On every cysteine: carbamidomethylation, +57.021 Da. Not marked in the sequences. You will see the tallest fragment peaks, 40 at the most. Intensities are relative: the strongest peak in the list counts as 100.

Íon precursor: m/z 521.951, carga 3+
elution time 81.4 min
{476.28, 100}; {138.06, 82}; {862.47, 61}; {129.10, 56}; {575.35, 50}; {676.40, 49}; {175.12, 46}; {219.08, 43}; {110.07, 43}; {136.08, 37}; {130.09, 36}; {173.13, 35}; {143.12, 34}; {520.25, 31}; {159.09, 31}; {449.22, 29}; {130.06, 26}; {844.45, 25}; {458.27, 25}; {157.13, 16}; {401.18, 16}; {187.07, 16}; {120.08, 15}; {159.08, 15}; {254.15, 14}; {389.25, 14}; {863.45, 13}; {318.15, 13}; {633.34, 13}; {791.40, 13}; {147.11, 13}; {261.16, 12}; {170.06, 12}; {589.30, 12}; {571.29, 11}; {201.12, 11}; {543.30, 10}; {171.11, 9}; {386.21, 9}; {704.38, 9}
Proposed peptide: AM(+15.99)VASLLGETVSTLR
Conf.: 99%
Mods: oxidation on M2 | Elemental formula: C66H118N18O23S | Theoretical neutral mass: 1562.8338 Da | Explained intensity: 53% | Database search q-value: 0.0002 | Protein: UDP-N-acetylglucosamine 1-carboxyvinyltransferase (murA, A0ACD4B1I0) | Protein positions: 45-59 | Measured neutral mass: 1562.831 Da
Fragment ions:
* 476.28 = y4+
* 862.47 = y8+
* 575.35 = y5+
* 676.40 = y6+
* 175.12 = y1+
* 219.08 = b2+
* 173.13 = int SL-CO
* 143.12 = int VA-CO
* 844.45 = y8-H2O+
* 458.27 = y4-H2O+
* 187.07 = int GE
* 159.08 = int AS
* 254.15 = b3-CH4SO+
* 389.25 = y3+
* 318.15 = b3+
* 589.30 = b6+
* 571.29 = b6-H2O+
* 201.12 = int SL
* 171.11 = int VA
Probable co-eluting peptide: TTTAVNIASALAGMGGK, charge 3, m/z 521.61; its peaks: y1+ 147.11, y3+ 261.16, y5+ 449.22, y6+ 520.25, y7+ 633.34, y8+ 704.38, y9+ 791.40

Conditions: The sample under study is from Microbacterium sp. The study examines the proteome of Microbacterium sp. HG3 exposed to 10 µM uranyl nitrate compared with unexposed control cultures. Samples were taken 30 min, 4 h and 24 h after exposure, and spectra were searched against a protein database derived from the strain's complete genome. Sample conditions: strain: HG3. Proteins were digested with trypsin. Acquired on Q Exactive HF.